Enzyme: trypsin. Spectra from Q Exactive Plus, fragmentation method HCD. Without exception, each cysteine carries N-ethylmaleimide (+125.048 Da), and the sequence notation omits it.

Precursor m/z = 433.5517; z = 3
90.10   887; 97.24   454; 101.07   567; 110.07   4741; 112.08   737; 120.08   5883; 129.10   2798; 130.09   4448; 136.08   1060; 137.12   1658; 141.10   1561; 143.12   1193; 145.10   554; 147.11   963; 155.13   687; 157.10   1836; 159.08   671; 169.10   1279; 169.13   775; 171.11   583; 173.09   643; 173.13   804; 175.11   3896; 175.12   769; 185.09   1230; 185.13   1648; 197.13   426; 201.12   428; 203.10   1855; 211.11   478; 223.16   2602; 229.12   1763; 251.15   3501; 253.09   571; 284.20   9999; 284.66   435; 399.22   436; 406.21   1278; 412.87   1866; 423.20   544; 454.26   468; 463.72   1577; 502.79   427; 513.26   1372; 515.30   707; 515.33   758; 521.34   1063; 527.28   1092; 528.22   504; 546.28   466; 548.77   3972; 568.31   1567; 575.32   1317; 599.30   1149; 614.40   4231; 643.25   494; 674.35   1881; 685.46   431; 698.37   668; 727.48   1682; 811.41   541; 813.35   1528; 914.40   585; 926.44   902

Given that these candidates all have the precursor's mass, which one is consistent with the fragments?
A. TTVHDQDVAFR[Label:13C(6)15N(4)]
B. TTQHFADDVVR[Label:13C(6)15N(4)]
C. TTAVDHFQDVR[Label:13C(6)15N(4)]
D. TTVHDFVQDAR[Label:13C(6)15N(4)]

Candidate C, TTAVDHFQDVR[Label:13C(6)15N(4)].

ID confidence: high, 99%
Assigned peaks: 101.07 [immonium Q]; 110.07 [immonium H]; 120.08 [immonium F]; 143.12 [internal AV-CO]; 145.10 [internal TA-CO]; 171.11 [internal AV]; 173.09 [internal TA]; 175.11 [a2]; 185.09 [b2-H2O]; 185.13 [y1]; 203.10 [b2]; 253.09 [internal DH]; 284.20 [y2]; 399.22 [y3]; 406.21 [y6^2]; 423.20 [internal AVDH]; 463.72 [y7^2]; 513.26 [y8^2]; 527.28 [y4]; 528.22 [internal DHFQ]; 548.77 [y9^2]; 599.30 [y10^2]; 674.35 [y5]; 811.41 [y6]; 926.44 [y7]